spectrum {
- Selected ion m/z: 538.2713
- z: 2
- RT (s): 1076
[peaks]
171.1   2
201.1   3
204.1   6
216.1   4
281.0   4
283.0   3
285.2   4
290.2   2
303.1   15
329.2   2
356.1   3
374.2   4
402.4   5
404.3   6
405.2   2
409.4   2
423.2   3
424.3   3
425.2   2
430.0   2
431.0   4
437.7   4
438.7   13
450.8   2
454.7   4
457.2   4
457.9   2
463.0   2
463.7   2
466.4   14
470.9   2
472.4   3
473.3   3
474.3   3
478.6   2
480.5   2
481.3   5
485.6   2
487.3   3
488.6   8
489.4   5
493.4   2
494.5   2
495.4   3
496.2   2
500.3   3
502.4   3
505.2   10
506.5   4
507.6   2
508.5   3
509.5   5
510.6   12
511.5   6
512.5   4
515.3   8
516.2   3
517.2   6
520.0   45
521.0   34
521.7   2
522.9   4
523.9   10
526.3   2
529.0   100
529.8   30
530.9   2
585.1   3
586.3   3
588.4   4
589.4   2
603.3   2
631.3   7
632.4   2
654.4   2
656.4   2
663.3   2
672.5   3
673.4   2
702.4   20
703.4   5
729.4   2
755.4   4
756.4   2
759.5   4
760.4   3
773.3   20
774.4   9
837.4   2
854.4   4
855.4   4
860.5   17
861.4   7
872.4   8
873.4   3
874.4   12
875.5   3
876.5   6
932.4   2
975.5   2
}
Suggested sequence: SGASANDAVVGK
Probability: 99%
Mods: none
Precursor mass error: -2.3 ppm
Explained intensity: 39%
Labelled peaks: prec-H2O++ = 529.0; y7 = 702.4; b9 or y8 = 773.3; y9 = 860.5; b4 or y3 = 303.1; y10++ = 466.4; b10 = 872.4; y9 M+1 = 861.4; y2 = 204.1; y4 = 402.4; y7 M+1 = 703.4; y6 = 588.4; b10-H2O = 854.4; b3 = 216.1; b5 = 374.2; y5 = 473.3; b5-H2O = 356.1; b10 M+1 = 873.4; b7-NH3 = 586.3; b7 = 603.3; y6 M+1 = 589.4

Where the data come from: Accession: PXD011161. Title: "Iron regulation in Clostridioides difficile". Sample: Clostridioides difficile 050-P50-2011. Recorded for this sample: material: cells (cytoplasmic proteome); genotype: wild type; treatment: high iron; dose: 15 µM iron; time: exponential growth phase; medium: Clostridium difficile minimal medium (CDMM). Proteins were cut into peptides with trypsin. Data were collected with CID fragmentation on LTQ Orbitrap Elite. The fragment scans are low resolution (about ±0.5 m/z).